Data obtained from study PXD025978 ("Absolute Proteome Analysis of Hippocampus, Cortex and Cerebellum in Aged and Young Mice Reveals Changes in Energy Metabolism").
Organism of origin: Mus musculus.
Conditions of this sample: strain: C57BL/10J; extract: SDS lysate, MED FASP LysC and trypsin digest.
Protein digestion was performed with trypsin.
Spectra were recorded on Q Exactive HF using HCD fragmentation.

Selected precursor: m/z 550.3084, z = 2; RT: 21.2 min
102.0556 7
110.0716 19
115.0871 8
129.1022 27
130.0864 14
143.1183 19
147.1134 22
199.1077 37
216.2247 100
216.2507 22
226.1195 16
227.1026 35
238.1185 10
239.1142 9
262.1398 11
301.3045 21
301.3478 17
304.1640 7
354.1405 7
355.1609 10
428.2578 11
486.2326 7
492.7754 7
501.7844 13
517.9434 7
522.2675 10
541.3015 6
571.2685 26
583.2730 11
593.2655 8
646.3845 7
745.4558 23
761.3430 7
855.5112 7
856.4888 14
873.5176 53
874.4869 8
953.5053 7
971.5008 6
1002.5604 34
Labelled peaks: 147.1134 [y_1], 646.3845 [y_5], 745.4558 [y_6], 873.5176 [y_7], 1002.5604 [y_8], 501.7844 [y_8²⁺], 227.1026 [b_2], 355.1609 [b_3], 583.2730 [b_5], 953.5053 [b_8], 129.1022 [y_1-H2O], 130.0864 [y_1-NH3], 855.5112 [y_7-H2O], 856.4888 [y_7-NH3], 428.2578 [y_7-H2O²⁺], 492.7754 [y_8-H2O²⁺], 199.1077 [a_2], 541.3015 [prec-H2O²⁺], 102.0556 [imm E]
Rank 1: PEQVERLTK (99%)
Modified residues: none
Elemental formula: C47H82N14O16
Theoretical neutral mass: 1098.6033 Da
Bond coverage: 6 of 8
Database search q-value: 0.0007
Protein: Aspartate aminotransferase, mitochondrial (Got2, P05202)
Residues: 388-396
Species: Mus musculus
Residues the ladder does not order: R6-T8